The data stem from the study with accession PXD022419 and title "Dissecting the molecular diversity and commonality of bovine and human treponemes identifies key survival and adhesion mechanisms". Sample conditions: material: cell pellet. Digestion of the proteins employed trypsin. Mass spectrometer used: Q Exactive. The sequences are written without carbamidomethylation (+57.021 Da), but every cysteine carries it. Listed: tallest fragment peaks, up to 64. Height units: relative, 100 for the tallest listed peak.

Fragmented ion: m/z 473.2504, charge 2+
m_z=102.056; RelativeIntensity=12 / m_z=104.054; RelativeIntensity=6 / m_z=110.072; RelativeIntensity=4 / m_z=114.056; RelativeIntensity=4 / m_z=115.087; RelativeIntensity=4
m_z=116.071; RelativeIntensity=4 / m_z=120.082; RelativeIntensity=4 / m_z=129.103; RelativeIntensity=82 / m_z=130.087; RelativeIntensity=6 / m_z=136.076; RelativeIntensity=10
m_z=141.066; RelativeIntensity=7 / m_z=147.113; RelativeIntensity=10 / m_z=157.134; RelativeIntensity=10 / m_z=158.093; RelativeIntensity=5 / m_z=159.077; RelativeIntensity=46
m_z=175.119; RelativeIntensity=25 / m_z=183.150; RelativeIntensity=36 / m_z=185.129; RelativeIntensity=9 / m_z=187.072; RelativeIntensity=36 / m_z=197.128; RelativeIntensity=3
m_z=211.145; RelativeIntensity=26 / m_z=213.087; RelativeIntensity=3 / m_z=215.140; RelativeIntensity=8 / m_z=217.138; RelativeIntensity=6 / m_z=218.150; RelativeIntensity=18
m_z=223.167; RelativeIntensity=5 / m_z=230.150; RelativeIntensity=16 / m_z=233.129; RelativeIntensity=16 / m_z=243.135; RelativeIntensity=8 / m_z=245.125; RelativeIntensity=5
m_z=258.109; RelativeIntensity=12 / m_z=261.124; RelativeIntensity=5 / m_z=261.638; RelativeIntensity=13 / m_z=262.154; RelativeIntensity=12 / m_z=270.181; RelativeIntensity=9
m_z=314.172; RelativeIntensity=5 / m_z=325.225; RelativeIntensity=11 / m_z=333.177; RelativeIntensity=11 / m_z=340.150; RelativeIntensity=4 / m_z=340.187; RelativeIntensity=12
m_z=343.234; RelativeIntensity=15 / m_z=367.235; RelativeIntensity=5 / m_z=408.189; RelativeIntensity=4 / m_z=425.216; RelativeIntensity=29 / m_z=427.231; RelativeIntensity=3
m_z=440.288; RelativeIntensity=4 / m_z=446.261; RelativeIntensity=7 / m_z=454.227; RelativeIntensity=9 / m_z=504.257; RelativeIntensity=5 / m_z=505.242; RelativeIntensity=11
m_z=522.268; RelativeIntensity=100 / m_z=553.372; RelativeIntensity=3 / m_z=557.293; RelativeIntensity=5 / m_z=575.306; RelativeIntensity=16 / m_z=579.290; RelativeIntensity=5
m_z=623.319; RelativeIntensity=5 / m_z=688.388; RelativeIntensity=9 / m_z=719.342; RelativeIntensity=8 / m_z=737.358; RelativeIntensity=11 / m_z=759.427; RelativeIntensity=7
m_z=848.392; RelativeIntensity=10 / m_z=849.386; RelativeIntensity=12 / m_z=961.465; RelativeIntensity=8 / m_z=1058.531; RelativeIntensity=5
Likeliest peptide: DAAIELDAK, probability 0.99
Monoisotopic mass: 944.4815 Da
Precursor mass error: +5.0 ppm
Share of listed intensity explained: 34%
Backbone bonds with an ion: 7 of 8
From protein: Uncharacterized protein (HMPREF9195_00429, A0AA87NTM1)
Location: 59-67
Ion assignments: 102.056 [imm. E] | 129.103 [y1-H2O] | 130.087 [y1-NH3] | 147.113 [y1] | 159.077 [a2] | 187.072 [b2] | 218.150 [y2] | 258.109 [b3] | 314.172 [AIE internal] | 333.177 [y3] | 446.261 [y4] | 557.293 [y5-H2O] | 575.306 [y5] | 688.388 [y6] | 759.427 [y7]
Likely interfering peptide: TKLPLENTPYSR [z=3] - 175.119 [y1] | 230.150 [b2] | 262.154 [y2] | 343.234 [b3] | 425.216 [y3] | 440.288 [b4] | 522.268 [y4] | 553.372 [b5] | 623.319 [y5] | 737.358 [y6]